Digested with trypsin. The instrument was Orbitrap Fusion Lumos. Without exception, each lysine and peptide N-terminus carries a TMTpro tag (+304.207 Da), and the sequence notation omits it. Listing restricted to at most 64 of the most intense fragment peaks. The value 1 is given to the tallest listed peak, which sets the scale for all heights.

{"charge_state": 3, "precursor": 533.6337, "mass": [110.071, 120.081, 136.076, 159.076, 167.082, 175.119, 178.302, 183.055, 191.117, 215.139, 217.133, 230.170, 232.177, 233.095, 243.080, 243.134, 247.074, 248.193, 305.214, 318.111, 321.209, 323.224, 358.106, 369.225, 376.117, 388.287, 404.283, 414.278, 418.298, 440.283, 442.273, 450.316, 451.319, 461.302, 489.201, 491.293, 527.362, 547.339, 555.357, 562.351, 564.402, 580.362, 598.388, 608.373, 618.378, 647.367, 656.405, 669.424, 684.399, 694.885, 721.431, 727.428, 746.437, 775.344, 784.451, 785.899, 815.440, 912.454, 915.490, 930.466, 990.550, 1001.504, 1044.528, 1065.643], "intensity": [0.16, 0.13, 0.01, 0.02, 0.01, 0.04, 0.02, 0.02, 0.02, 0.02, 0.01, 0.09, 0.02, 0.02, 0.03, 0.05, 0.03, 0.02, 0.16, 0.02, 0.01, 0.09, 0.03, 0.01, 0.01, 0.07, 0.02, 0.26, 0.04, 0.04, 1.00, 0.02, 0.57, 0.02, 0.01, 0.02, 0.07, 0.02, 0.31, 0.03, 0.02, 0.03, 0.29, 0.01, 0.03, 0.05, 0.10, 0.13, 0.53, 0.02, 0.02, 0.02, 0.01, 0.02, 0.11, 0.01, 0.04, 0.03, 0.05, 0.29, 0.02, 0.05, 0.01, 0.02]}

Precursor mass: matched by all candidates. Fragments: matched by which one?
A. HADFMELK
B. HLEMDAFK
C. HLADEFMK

Candidate B, HLEMDAFK.

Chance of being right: 99%
What each peak is:
* 451.32 = y1
* 598.39 = y2
* 669.42 = y3
* 784.45 = y4
* 915.49 = y5
* 1044.53 = y6
* 442.27 = b1
* 555.36 = b2
* 684.40 = b3
* 815.44 = b4
* 930.47 = b5
* 1001.50 = b6
* 912.45 = b5-H2O
* 414.28 = a1
* 527.36 = a2
* 656.41 = a3
* 215.14 = int(LE-CO)
* 243.13 = int(LE)
* 247.07 = int(MD)
* 318.11 = int(MDA)
* 358.11 = int(EMD-H2O)
* 376.12 = int(EMD)
* 489.20 = int(LEMD)
* 110.07 = immonium H
* 120.08 = immonium F
* 305.21 = whole tag